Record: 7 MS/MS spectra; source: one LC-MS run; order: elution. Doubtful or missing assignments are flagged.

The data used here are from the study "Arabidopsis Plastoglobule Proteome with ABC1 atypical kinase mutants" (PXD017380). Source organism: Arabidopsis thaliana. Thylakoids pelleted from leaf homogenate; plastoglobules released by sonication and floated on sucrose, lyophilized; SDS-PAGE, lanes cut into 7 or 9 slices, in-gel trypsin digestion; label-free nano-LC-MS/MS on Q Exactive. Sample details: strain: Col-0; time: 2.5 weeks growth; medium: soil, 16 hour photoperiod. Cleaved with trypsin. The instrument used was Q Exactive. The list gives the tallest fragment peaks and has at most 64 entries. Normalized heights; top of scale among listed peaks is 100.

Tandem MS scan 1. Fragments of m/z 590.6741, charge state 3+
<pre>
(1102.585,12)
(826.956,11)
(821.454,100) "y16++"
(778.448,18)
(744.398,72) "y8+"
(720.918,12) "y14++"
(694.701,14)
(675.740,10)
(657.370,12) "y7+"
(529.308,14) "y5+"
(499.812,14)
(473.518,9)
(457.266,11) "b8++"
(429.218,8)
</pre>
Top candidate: KSNIRVNTISAGPLGSR
Confidence: good
Competing matches: nothing close
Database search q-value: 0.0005 | Order taken from the database: S2-N3, I4-T8, A11-G12, P13-R17

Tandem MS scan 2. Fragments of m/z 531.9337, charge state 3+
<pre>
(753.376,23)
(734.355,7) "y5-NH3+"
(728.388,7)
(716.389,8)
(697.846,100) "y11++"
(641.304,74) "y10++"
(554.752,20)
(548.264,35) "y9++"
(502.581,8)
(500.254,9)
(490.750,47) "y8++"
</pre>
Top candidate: AQIWDTAGQERYR
Confidence: tentative
Competing matches: AQLWDTAGQERYR (tentative)
I/L variants: identical fragment masses.

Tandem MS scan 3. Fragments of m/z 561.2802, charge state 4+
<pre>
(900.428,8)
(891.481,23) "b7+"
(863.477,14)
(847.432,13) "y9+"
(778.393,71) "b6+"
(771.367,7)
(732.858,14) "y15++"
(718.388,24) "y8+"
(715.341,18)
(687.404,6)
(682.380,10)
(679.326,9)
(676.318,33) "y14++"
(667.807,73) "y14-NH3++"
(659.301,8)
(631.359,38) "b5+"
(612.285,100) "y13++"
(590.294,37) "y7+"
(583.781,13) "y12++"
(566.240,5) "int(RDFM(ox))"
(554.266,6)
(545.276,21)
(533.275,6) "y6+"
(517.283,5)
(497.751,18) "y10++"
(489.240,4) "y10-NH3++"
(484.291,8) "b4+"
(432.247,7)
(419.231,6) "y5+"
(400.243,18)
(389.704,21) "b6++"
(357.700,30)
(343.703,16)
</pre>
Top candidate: VIRDFM(ox)IQGGDFEKGNGTGGK
Confidence: firm
Competing matches: nothing close
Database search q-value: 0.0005 | Taxon: Arabidopsis thaliana | Order taken from the database: V1-D4, G10-D11, G17-K21

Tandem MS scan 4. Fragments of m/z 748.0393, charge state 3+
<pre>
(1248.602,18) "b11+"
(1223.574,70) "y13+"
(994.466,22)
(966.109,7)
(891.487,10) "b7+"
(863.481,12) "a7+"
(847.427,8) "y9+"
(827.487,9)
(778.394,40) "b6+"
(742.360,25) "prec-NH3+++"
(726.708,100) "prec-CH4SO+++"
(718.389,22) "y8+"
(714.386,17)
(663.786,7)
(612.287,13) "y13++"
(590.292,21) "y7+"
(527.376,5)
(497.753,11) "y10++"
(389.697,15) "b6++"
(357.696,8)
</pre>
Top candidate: VIRDFM(ox)IQGGDFEKGNGTGGK
Confidence: good
Competing matches: nothing close
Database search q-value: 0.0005 | Taxon: Arabidopsis thaliana | Order taken from the database: V1-M6, G9-D11, G15-K21

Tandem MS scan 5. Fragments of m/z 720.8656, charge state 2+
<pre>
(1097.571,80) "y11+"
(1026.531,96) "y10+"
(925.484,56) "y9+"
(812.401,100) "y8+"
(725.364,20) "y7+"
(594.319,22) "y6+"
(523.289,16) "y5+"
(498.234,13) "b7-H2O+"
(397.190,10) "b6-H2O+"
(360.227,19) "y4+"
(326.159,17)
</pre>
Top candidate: AGAGSATLSMAYAAAK
Confidence: firm
Competing matches: nothing close
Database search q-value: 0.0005 | Taxon: Arabidopsis thaliana | Order taken from the database: A1-S5, A13-K16

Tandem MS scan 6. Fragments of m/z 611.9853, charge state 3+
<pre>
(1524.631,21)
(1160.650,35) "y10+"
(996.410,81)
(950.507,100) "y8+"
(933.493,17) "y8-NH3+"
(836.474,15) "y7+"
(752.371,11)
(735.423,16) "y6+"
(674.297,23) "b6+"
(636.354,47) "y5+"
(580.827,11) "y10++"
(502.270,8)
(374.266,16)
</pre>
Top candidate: NQVAM(ox)NPINTVFDAKR
Confidence: good
Competing matches: nothing close
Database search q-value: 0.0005 | Taxon: Arabidopsis thaliana | Order taken from the database: N1-N6, P7-I8, F12-R16

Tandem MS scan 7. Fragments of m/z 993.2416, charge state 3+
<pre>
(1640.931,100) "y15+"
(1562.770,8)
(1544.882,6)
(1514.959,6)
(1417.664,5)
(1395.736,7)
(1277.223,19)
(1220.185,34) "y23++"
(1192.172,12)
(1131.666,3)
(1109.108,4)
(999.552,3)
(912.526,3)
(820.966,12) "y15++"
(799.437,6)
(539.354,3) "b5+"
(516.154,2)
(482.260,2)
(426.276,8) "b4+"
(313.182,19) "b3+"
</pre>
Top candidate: IAQIIGPVLDVAFPPGKMPNIYNALVVK
Confidence: tentative
Competing matches: nothing close